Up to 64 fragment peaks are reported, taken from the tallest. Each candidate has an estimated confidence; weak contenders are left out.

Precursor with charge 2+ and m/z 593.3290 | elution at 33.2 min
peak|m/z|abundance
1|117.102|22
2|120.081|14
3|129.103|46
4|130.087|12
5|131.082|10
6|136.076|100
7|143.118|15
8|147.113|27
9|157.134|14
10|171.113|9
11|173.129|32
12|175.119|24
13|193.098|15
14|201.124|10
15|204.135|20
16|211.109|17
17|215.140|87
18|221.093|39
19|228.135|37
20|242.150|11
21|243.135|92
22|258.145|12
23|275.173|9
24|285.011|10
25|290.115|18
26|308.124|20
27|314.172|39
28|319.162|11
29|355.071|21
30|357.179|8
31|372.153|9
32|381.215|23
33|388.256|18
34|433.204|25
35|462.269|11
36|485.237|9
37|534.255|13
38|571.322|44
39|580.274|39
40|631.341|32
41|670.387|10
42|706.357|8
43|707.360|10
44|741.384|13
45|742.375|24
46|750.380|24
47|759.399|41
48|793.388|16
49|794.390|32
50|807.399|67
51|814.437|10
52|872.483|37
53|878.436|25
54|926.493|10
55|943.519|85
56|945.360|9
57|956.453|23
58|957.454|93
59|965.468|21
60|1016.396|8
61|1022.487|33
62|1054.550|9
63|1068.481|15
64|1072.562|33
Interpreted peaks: 147.11 y1 +K, 275.17 y2 +Q, 388.26 y3 +L, 631.34 y5 +DQ, 759.40 y6 +Q, 872.48 y7 +L, 943.52 y8 +A, 243.14 b2 +EL, 314.17 b3 +A, 129.10 y1-H2O, 130.09 y1-NH3, 258.15 y2-NH3, 741.38 y6-H2O, 742.38 y6-NH3, 926.49 y8-NH3, 215.14 a2, 357.18 int LQD, 372.15 int QDQ, 485.24 int LQDQ
Proposed sequence: ELALQDQLQK
Chance of being right: 75%
Other possibilities: LEALQDQLQK [25%]
These differ by one swap of neighbours.

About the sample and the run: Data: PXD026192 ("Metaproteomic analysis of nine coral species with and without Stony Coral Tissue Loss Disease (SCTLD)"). Proteins were digested with trypsin. For these measurements the instrument was Orbitrap Fusion Lumos.